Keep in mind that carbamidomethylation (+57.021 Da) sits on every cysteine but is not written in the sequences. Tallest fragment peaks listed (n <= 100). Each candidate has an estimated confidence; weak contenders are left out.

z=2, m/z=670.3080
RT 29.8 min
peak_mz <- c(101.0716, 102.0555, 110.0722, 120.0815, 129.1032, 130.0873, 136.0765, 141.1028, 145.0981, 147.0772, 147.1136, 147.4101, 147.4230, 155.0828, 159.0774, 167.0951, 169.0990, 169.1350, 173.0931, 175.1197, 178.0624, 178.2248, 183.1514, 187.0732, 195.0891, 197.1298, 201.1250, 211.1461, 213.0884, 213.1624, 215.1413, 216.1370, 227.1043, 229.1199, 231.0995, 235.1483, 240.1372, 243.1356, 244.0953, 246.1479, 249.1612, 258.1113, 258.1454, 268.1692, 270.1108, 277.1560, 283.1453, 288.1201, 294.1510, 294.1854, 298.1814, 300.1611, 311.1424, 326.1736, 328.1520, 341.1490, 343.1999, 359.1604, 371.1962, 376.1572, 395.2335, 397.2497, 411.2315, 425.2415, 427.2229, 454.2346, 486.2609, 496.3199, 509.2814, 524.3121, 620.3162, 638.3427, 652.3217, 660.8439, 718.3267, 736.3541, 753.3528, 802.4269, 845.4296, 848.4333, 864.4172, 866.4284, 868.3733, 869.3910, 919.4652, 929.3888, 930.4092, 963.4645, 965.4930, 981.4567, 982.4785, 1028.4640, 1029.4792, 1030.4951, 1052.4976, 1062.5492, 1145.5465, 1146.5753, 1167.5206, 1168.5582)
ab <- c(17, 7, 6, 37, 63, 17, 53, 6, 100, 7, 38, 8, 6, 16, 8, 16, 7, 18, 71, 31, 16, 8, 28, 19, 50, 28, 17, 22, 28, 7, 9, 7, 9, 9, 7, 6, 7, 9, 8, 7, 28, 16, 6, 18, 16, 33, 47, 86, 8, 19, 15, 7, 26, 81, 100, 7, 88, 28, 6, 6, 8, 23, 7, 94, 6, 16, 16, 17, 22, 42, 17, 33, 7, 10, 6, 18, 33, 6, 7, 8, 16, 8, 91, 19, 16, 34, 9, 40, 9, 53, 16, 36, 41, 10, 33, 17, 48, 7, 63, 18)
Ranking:
- TADALDDENTFK [very strong]
Modifications: none
Matched intensity: 39%
Bond coverage: 9 of 11
Measured neutral mass: 1338.601 Da
Marked peaks: E immonium (102.0555); F immonium (120.0815); y1-18 (129.1032); y1-17 (130.0873); a2 (145.0981); y1 (147.1136); b2-18 (155.0828); b2 (173.0931); ADA internal (258.1113); b3-18 (270.1108); y2-17 (277.1560); b3 (288.1201); y2 (294.1854); DAL internal (300.1611); b4-18 (341.1490); b4 (359.1604); ADAL internal (371.1962); y3 (395.2335); b5-18 (454.2346); y4 (509.2814); y5-18 (620.3162); y6 (753.3528); y7 (868.3733); y7 iso1 (869.3910); y8-18 (963.4645); y8 (981.4567); y9 (1052.4976); y10 (1167.5206)

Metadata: Synthetic tryptic peptide pools, 1 h LC gradient, Orbitrap Fusion Lumos, DDA with HCD, ion trap CID, ETD fragmentation methods. Conditions of this sample: run type: standard; material: synthetic tryptic peptide pool. Ions fragmented via HCD. Source: synthetic peptides.